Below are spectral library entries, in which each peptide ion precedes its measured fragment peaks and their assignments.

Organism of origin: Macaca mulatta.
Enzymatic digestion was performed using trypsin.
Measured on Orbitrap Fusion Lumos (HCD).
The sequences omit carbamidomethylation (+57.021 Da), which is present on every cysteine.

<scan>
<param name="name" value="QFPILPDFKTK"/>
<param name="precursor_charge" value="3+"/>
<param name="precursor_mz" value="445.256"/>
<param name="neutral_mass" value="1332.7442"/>
<mz>120.080 129.102 149.045 167.055 178.203 178.222 183.149 185.092 186.091 187.108 199.180 203.118 211.144 213.087 220.636 225.043 230.129 231.113 248.139 248.162 258.124 259.105 262.166 276.134 276.170 324.229 326.171 341.018 342.996 353.547 353.882 355.176 356.162 359.029 359.203 359.697 360.155 368.206 372.206 373.187 376.256 424.748 429.088 440.266 441.253 468.261 470.243 486.273 488.252 523.324 529.817 530.318 530.810 536.310 553.279 581.342 589.298 601.331 607.312 638.352 717.394 735.405 848.488 961.572</mz>
<intensity>0.27 0.24 0.20 0.04 0.10 0.11 0.66 0.05 0.08 0.07 0.07 0.10 0.56 0.16 0.05 0.07 0.12 0.56 0.36 0.09 0.25 0.04 0.26 0.12 0.14 0.23 0.05 0.34 0.04 0.10 0.10 0.09 0.16 0.92 0.11 0.04 0.13 0.44 0.04 0.09 0.13 0.09 0.09 0.08 0.08 0.39 0.04 0.07 0.13 0.28 0.04 0.05 0.04 0.05 0.05 0.05 0.09 0.05 0.05 0.25 0.06 1.00 0.29 0.05</intensity>
<ann>"imm. F" "y1-H2O+" "" "" "" "" "int(PI-CO)" "int(PD-CO)" "" "" "" "" "int(PI)" "int(PD)" "" "" "" "" "a2+" "y2+" "b2-H2O+" "b2-NH3+" "y4++" "b2+" "int(FK)" "int(PIL)" "int(LPD)" "" "" "y9+++" "y9+++ 13C" "b3-H2O+" "b3-NH3+" "" "y6-H2O++" "y6-NH3++" "int(PDF)" "y6++" "" "b3+" "y3+" "y7++" "" "" "" "b4-H2O+" "" "b4+" "int(PDFK)" "y4+" "y9++" "" "" "int(PILPD)" "" "b5-H2O+" "int(PDFKT)" "" "" "y5+" "y6-H2O+" "y6+" "y7+" "y8+"</ann>
</scan>
Estimated confidence: almost certain